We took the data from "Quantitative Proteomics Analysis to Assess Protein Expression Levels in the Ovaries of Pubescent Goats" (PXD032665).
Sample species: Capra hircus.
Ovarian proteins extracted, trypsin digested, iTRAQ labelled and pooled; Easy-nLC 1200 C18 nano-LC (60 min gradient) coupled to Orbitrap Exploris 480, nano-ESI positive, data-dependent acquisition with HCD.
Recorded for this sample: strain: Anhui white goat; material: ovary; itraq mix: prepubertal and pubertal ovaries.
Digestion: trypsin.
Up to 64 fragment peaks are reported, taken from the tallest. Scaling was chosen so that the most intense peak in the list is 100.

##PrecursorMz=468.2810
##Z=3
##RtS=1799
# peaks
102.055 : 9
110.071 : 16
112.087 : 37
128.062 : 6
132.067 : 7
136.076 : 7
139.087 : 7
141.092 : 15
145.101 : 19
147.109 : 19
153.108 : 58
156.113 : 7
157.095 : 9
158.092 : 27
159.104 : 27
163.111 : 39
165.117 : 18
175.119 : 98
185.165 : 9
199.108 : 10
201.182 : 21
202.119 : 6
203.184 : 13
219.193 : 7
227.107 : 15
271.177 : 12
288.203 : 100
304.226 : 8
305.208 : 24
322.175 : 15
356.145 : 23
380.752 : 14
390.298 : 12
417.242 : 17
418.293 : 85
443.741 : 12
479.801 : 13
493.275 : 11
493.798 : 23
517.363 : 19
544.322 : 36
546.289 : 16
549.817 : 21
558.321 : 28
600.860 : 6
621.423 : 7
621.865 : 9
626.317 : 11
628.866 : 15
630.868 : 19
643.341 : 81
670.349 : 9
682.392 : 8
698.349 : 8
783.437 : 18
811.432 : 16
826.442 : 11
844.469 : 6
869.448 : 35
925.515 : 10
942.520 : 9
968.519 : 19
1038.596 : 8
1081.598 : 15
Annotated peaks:
175.119: y1
288.203: y2
417.242: y3
546.289: y4
643.341: y5
322.175: y5++
443.741: y7++
493.275: y8++
418.293: b1
517.363: b2
380.752: b4++
493.798: b6++
558.321: b7++
158.092: y1-NH3
271.177: y2-NH3
626.317: y5-NH3
869.448: y7-NH3
968.519: y8-NH3
549.817: b7-NH3++
390.298: a1
356.145: internal PEE
102.055: Imm-E
112.087: Imm-R-NH3
First choice: (itraq8)-IVSRPEELR 99%
Mods: an iTRAQ 8-plex tag on the N-terminus
Formula: C54[13C]7H107N18[15N]O18
Backbone bonds with an ion: 7 of 8
Neutral mass: 1401.821 Da